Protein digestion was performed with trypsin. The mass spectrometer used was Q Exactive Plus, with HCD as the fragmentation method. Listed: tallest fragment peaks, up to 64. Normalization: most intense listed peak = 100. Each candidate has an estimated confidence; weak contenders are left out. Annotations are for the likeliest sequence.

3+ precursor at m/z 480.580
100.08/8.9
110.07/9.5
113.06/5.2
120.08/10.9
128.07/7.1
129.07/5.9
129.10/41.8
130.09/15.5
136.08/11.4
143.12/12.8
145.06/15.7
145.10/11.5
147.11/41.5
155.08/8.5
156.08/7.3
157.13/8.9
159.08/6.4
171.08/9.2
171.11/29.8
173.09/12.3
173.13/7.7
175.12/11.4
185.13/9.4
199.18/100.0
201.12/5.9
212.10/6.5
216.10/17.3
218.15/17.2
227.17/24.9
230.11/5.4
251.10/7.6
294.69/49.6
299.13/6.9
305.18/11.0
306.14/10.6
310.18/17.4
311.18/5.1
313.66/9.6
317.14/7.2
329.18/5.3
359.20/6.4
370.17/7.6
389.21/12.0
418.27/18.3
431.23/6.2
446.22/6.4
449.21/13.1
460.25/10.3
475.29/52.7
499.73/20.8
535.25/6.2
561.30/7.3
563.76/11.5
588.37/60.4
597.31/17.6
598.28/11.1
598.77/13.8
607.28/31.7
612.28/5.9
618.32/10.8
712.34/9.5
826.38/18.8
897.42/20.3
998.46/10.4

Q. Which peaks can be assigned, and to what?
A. 199.18 a2, 129.10 y1-H2O, 147.11 y1, 607.28 y13^2, 227.17 b2, 499.73 y10^2, 897.42 y9, 826.38 y8, 597.31 y6, 216.10 internal SGA, 218.15 y2, 145.06 internal SG, 130.09 y1-NH3, 598.77 y13-NH3^2, 449.21 y9^2, 173.09 internal AT, 389.21 y4, 563.76 y12^2, 145.10 internal AT-CO, 598.28 y13-H2O^2, 998.46 y10, 460.25 y5, 712.34 y7, 110.07 imm. H, 155.08 internal AT-H2O, 317.14 internal SGAT, 212.10 internal GAT-H2O, 535.25 y11^2, 129.07 internal GA, 201.12 y2-NH3, 230.11 internal GAT, 329.18 internal LSGA

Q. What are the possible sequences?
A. LLSGATANDHAGNAK 99%

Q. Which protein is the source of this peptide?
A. RNA polymerase II-associated protein 1 C-terminal domain-containing protein (AXG93_2515s1080, A0A176W568), residues 1654 to 1668; number of other genes with the same peptide: 1.

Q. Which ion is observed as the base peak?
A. m/z 199.18 represents a2, namely the first 2 residues (LL), charge 1+, minus CO.